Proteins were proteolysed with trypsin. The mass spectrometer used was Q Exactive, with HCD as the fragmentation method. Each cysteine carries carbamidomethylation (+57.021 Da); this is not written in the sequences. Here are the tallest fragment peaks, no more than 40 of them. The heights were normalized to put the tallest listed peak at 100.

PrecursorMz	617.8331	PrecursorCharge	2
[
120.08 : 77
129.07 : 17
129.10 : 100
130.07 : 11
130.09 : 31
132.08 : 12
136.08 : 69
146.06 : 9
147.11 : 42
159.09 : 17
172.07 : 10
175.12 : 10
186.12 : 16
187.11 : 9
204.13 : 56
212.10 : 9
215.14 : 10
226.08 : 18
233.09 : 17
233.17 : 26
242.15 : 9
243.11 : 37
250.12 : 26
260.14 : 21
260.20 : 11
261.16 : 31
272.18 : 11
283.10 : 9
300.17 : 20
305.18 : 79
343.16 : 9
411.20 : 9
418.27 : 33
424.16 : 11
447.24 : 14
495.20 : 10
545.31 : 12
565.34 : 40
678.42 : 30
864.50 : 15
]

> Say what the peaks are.
147.11 = y1 +K | 204.13 = y2 +G | 305.18 = y3 +T | 418.27 = y4 +L | 565.34 = y5 +F | 678.42 = y6 +L | 864.50 = y7 +W | 129.07 = b2 +AG | 243.11 = b3 +N | 129.10 = y1-H2O | 130.09 = y1-NH3 | 186.12 = y2-H2O | 187.11 = y2-NH3 | 226.08 = b3-NH3 | 172.07 = int(GN) | 215.14 = int(LT) | 233.17 = int(LF-CO) | 261.16 = int(LF) | 272.18 = int(WL-CO) | 300.17 = int(WL) | 447.24 = int(WLF) | 120.08 = imm(F) | 159.09 = imm(W)

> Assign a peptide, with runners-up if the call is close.
AGNQWLFLTGK
Confidence: almost certain